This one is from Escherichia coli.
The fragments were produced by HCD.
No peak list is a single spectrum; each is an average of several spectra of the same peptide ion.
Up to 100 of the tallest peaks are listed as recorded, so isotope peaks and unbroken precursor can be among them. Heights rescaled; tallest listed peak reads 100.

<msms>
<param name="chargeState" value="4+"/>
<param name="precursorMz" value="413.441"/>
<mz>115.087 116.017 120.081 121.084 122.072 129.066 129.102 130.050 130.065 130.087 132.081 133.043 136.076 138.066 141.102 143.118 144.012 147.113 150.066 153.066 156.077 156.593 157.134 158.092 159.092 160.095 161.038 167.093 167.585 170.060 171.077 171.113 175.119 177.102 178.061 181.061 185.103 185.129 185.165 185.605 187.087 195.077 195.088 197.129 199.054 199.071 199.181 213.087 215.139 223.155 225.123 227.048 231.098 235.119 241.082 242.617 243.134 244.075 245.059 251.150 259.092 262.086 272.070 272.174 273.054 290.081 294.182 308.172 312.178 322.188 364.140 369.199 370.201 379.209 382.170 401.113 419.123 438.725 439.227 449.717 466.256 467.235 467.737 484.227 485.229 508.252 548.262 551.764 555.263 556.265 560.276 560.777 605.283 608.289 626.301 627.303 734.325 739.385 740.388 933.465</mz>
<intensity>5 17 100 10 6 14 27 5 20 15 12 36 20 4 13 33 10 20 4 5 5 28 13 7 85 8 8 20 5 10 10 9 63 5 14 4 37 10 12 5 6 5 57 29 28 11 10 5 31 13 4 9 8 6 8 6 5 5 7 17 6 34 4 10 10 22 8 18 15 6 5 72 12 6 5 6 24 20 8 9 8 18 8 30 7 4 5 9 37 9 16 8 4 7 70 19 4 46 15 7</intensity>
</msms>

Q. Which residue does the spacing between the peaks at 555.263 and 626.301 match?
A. Observed difference: 71.038. Matching residue: alanine (A). Residue mass: 71.037.

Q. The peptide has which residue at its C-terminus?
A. Arginine, R.

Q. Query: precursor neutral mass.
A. A neutral mass of 1649.735 Da follows from (m/z − 1.00728) × 4.

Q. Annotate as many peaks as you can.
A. 133.043 a1, 156.593 y2^2, 157.134 internal LA-CO, 158.092 y1-NH3, 159.092 imm W, 160.095 imm W+i, 167.093 internal GH-CO, 175.119 y1, 185.103 y3^2, 185.129 internal LA, 185.605 y3^2+i, 195.088 internal GH, 215.139 internal EI-CO, 223.155 internal HL-CO, 225.123 internal EI-H2O, 231.098 internal EE-CO, 241.082 internal EE-H2O, 242.617 y4^2, 243.134 internal EI, 251.150 internal HL, 259.092 internal EE, 262.086 a2, 272.070 b2-H2O, 290.081 b2, 308.172 internal GHL, 312.178 y2, 322.188 internal HLA, 369.199 y3, 370.201 y3+i, 379.209 internal GHLA, 401.113 b3-H2O, 419.123 b3, 438.725 y8^2, 439.227 y8^2+i, 467.235 y9^2, 467.737 y9^2+i, 484.227 y4, 485.229 y4+i, 551.764 y10-NH3^2, 555.263 y5, 556.265 y5+i, 560.276 y10^2, 560.777 y10^2+i, 608.289 y6-H2O, 626.301 y6, 627.303 y6+i, 739.385 y7, 740.388 y7+i, 933.465 y9

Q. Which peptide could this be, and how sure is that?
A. C[+57.0215]EEIWGHLAADGHR
Confidence in the match: confident

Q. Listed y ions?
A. y1, y2, y3, y4, y5, y6, y7, y8, y9 and y10.